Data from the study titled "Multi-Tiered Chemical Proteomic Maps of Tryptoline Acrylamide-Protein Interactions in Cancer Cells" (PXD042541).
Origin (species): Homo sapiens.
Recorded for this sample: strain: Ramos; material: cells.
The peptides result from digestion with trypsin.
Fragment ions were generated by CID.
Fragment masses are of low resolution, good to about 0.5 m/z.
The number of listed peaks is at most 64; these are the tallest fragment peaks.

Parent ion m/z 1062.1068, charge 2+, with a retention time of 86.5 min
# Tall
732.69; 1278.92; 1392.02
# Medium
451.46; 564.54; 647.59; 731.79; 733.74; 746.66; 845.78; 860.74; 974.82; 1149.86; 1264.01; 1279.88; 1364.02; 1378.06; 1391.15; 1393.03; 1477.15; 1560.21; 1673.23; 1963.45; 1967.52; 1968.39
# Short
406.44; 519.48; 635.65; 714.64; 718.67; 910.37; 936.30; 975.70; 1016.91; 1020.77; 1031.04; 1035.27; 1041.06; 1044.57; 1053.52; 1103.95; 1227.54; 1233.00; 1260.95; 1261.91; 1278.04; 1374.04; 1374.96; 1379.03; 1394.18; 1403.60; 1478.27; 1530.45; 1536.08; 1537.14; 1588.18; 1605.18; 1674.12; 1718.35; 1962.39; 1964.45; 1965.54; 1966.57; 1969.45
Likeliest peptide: [TMTpro]-TLQVNC[Carbamidomethyl]EEIPALK[TMTpro] - 99%
Elemental formula: C81[13C]14H161N19[15N]4O28S
Matched intensity: 84%
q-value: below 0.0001
Protein match: Lysine-specific demethylase 3A (KDM3A, Q9Y4C1)
Organism: Homo sapiens
Observed mass: 2122.199 Da
Order not shown by the fragments: none
Annotated peaks: y4 (732.69), b9 (1392.02), b8 (1278.92), b9 iso1 (1393.03), y1 (451.46), b3 (647.59), y9 (1378.06), b4 (746.66), y5 (845.78), b12 (1673.23), b11 (1560.21), y2 (564.54), b7 (1149.86), b5 (860.74), y4 iso1 (733.74), y8 (1264.01), y6 (974.82), a9 (1364.02), y10 (1477.15), b8 iso1 (1279.88), b6 (1020.77), b9-NH3 (1374.96), b2 (519.48), parent-H2O^2 (1053.52), y11 (1605.18), b9-H2O (1374.04), y7 (1103.95), b1 (406.44), y6 iso1 (975.70), y3 (635.65), y12 (1718.35), y4-H2O (714.64), b12 iso1 (1674.12), a4 (718.67), b8-NH3 (1261.91), b8-H2O (1260.95), y10 iso1 (1478.27), y9 iso1 (1379.03)